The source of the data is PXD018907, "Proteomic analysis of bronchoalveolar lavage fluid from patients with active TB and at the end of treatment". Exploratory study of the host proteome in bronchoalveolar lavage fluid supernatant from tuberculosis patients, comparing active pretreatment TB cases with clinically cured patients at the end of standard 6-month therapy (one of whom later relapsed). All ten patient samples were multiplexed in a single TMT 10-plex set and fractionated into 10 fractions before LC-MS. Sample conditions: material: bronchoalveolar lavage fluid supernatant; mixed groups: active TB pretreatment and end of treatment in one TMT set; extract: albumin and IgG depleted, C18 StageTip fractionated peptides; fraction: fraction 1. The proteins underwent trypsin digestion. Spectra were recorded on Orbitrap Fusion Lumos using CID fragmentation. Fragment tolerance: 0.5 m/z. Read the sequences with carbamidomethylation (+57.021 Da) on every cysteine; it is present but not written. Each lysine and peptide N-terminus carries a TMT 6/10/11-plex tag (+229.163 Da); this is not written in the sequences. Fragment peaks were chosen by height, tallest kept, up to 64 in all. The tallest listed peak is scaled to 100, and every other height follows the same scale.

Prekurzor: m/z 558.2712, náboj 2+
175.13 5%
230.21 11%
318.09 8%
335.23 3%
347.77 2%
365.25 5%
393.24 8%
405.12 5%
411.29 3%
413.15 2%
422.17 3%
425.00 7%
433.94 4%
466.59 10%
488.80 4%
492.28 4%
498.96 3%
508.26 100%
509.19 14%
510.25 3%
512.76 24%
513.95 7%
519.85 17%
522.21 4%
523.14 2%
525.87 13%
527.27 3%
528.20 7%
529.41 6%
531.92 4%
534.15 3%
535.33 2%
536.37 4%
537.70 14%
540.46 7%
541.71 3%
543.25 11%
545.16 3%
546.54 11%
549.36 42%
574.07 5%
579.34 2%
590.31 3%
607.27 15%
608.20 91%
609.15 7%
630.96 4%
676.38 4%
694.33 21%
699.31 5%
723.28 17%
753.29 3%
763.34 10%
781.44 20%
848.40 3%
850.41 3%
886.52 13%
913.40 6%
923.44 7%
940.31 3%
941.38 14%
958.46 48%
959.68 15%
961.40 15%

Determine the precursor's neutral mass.
Result 1114.528 Da; calc: (m/z − 1.00728) × 2.

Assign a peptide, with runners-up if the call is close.
YDVSSCR (confident)

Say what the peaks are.
| m/z | ion |
|---|---|
| 175.13 | y1 |
| 335.23 | y2 |
| 422.17 | y3 |
| 509.19 | y4 |
| 608.20 | y5 |
| 723.28 | y6 |
| 393.24 | b1 |
| 508.26 | b2 |
| 607.27 | b3 |
| 694.33 | b4 |
| 781.44 | b5 |
| 941.38 | b6 |
| 318.09 | y2-NH3 |
| 405.12 | y3-NH3 |
| 676.38 | b4-H2O |
| 763.34 | b5-H2O |
| 923.44 | b6-H2O |
| 365.25 | a1 |
| 579.34 | a3 |
| 913.40 | a6 |
| 549.36 | precursor-H2O++ |
| 510.25 | y4 isotope |
| 609.15 | y5 isotope |

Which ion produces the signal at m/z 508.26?
m/z 508.26 is labelled b2, which refers to the first 2 residues (YD), charge 1+.

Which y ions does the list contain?
y1, y2, y3, y4, y5 and y6.